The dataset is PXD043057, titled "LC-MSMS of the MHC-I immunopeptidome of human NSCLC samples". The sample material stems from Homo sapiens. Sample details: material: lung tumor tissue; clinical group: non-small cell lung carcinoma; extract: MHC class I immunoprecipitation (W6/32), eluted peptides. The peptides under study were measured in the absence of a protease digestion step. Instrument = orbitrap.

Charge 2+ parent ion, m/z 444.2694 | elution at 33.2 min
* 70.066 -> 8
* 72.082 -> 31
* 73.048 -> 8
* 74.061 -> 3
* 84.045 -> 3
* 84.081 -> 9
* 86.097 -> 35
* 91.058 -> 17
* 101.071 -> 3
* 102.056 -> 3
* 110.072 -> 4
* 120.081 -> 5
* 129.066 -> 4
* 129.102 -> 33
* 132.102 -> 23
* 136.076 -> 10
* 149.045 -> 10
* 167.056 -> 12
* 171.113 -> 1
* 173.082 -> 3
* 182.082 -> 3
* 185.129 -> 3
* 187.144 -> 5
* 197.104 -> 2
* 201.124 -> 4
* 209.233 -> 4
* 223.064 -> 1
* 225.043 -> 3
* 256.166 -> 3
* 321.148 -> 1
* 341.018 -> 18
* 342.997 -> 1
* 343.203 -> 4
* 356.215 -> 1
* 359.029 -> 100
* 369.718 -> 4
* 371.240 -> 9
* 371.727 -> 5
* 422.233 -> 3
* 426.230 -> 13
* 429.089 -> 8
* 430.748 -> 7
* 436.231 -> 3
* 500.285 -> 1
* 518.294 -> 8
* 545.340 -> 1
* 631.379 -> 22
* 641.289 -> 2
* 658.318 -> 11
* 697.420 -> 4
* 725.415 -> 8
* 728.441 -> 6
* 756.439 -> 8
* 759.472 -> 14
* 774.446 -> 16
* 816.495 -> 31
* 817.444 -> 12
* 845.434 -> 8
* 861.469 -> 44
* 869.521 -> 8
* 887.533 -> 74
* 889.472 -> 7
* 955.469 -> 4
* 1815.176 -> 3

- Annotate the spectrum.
  132.102 (y1 +L), 518.294 (y4 +RET), 631.379 (y5 +L), 759.472 (y6 +K), 816.495 (y7 +G), 129.066 (b2 +AG), 756.439 (b7), 500.285 (y4-H2O), 371.727 (y6-NH3 2+), 369.718 (b7-H2O 2+), 101.071 (a2), 728.441 (a7), 887.533 (precursor), 74.061 (imm(T)), 84.045 (imm(E-H2O)), 84.081 (imm(K-NH3)), 86.097 (imm(L/I)), 102.056 (imm(E))

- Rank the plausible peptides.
  AGKLRETL, probability 99%

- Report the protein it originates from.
  Cytosol aminopeptidase (LAP3, P28838), residues 64 to 71.

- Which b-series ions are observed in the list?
  b2 and b7.

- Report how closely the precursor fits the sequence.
  Referenced to the computed m/z of 444.2691, the error is +0.7 ppm.

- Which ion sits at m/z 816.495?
  m/z: 816.495 | Ion: y7 | Description: the last 7 residues (GKLRETL), charge 1+